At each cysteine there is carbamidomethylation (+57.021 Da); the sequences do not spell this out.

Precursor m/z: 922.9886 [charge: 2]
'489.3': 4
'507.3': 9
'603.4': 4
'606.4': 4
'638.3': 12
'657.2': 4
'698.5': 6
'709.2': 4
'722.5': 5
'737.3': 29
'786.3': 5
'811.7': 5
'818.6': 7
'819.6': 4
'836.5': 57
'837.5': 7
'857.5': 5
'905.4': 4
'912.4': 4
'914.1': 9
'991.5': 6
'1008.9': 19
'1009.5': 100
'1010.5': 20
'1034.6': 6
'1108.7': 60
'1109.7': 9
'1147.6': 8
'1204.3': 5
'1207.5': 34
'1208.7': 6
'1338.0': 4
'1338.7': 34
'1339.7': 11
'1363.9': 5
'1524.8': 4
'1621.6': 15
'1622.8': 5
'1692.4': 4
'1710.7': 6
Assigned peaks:
mz,ion
1009.5,y9
1108.7,y10
836.5,b8
1338.7,y12
1207.5,y11
737.3,b7
1010.5,y9 isotope
1621.6,b15
638.3,b6
1339.7,y12 isotope
914.1,p-H2O 2+
507.3,b5
1109.7,y10 isotope
1147.6,b11
837.5,b8 isotope
1034.6,b10
991.5,y9-H2O
698.5,y6
1208.7,y11 isotope
1622.8,b15 isotope
489.3,b5-H2O
912.4,y8
1524.8,y14
First choice: K[Label:13C(6)]GESVMVVPTLSEEEAK[Label:13C(6)]
Confidence: very high
Next best: -
Modified residues: a heavy SILAC label on K1 and a heavy SILAC label on K17
Calculated monoisotopic mass: 1843.9640 Da
Error: -0.7 ppm
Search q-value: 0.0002
From protein: Peroxiredoxin-6 (Prdx6, O08709)
Location: 183-199

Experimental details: This one is from Mus musculus. Sample details: strain: TtT/GF; material: cultured cells; silac mix: vehicle (light) and SB431542 TGFβ receptor I inhibitor (heavy); fraction: fraction 3. Cleaved with trypsin. Tandem mass spectra were obtained on LTQ Orbitrap. Fragment tolerance: 0.5 m/z.